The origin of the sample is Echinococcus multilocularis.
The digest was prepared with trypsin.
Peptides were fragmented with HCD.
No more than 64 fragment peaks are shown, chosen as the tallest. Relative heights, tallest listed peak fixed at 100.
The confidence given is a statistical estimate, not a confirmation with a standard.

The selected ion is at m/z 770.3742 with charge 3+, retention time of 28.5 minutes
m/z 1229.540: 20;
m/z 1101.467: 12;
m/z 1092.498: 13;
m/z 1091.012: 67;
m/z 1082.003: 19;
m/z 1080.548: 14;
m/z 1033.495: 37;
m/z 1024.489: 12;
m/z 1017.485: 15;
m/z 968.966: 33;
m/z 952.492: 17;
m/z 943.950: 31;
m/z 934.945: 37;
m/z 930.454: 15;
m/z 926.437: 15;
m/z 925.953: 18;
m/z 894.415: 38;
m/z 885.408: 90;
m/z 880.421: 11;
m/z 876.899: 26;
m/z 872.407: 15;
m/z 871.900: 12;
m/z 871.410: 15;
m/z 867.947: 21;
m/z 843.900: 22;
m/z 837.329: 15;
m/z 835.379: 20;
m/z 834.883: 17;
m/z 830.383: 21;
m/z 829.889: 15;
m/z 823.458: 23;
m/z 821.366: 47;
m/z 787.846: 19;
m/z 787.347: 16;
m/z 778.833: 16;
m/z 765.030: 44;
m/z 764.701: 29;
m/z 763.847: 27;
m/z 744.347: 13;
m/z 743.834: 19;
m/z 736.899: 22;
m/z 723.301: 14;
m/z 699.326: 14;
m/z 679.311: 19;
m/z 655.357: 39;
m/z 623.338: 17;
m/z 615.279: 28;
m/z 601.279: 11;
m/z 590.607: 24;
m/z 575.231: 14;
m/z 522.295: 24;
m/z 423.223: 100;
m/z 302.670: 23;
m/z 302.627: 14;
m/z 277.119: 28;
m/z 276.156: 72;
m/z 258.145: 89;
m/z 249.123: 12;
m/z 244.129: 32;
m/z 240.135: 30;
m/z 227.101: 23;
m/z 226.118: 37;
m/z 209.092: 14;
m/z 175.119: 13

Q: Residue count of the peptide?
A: 19 residues long.

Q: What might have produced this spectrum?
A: KDESDFDRVHQESLTVFEK
Confidence: 0.99

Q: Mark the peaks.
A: 226.118 = b_2-H2O | 227.101 = b_2-NH3 | 244.129 = b_2 | 249.123 = internal FE-CO | 258.145 = y_2-H2O | 276.156 = y_2 | 277.119 = internal FE | 423.223 = y_3 | 522.295 = y_4 | 575.231 = b_5 | 615.279 = b_10++ | 623.338 = y_5 | 679.311 = b_11++ | 736.899 = y_12++ | 743.834 = b_12++ | 764.701 = precursor-NH3+++ | 765.030 = precursor-NH3+++ iso1 | 778.833 = b_13-NH3++ | 787.347 = b_13++ | 787.846 = b_13++ iso1 | 823.458 = y_7 | 834.883 = b_14-H2O++ | 835.379 = b_14-NH3++ | 837.329 = b_7 | 843.900 = b_14++ | 867.947 = y_14++ | 885.408 = b_15-H2O++ | 894.415 = b_15++ | 934.945 = b_16-H2O++ | 943.950 = b_16++ | 952.492 = y_8 | 968.966 = y_16++ | 1017.485 = b_17++ | 1024.489 = y_17-H2O++ | 1033.495 = y_17++ | 1080.548 = y_9 | 1082.003 = b_18++ | 1091.012 = y_18++ | 1092.498 = b_9 | 1229.540 = b_10